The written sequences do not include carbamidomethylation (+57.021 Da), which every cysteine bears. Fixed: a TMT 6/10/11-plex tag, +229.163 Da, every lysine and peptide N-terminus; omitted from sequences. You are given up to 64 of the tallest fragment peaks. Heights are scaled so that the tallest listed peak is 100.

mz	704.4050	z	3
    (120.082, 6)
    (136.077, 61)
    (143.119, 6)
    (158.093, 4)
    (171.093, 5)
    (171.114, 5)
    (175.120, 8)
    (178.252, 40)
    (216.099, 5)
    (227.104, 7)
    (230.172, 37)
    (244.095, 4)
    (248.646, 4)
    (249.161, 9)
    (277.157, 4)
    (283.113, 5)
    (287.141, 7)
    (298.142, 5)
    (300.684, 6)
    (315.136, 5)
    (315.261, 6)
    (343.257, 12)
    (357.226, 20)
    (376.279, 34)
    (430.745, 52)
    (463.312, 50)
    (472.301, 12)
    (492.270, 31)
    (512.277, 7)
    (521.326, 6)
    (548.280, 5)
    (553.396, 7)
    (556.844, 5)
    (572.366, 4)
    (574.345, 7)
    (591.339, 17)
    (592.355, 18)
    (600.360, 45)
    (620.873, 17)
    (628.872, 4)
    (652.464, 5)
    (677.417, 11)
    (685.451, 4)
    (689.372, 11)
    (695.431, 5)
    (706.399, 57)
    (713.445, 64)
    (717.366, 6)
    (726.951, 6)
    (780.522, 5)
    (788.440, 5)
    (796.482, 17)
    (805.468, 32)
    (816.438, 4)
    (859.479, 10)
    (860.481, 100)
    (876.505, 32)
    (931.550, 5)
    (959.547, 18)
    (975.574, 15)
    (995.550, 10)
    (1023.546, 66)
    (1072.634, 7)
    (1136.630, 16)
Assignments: 376.28 = y1 | 463.31 = y2 | 592.36 = y3 | 706.40 = y4 | 805.47 = y5 | 876.51 = y6 | 975.57 = y7 | 343.26 = b1 | 472.30 = b2 | 600.36 = b3 | 713.45 = b4 | 860.48 = b5 | 1023.55 = b6 | 1136.63 = b7 | 574.35 = y3-H2O | 689.37 = y4-NH3 | 788.44 = y5-NH3 | 859.48 = y6-NH3 | 695.43 = b4-H2O | 796.48 = b5-CH4SO | 959.55 = b6-CH4SO | 1072.63 = b7-CH4SO | 315.26 = a1 | 572.37 = a3 | 685.45 = a4 | 995.55 = a6 | 143.12 = int. VA-CO | 171.11 = int. VA | 216.10 = int. NE-CO | 244.10 = int. NE | 249.16 = int. YL-CO | 277.16 = int. YL | 136.08 = Y immonium | 230.17 = intact tag
Putative IDs:
1. LEQLM(ox)YLVAVNESK, 0.99
Chemical formula: C89[13C]8H161N19[15N]2O28S
Precursor error: +8.6 ppm
Share of listed intensity explained: 71%
Cleavages seen: 13 of 13
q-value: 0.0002
Species: Desulfitobacterium hafniense
Observed mass: 2110.193 Da
Order taken from the database: none

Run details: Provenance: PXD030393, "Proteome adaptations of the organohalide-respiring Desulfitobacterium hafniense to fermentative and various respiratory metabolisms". Sample from Desulfitobacterium hafniense DCB-2. Recorded for this sample: strain: DCB-2; material: cells; extract: OFF-Gel peptide fraction; fraction: 02. The proteins were cleaved with trypsin. The fragmentation method was HCD, and the measurements were made on Orbitrap Fusion Lumos.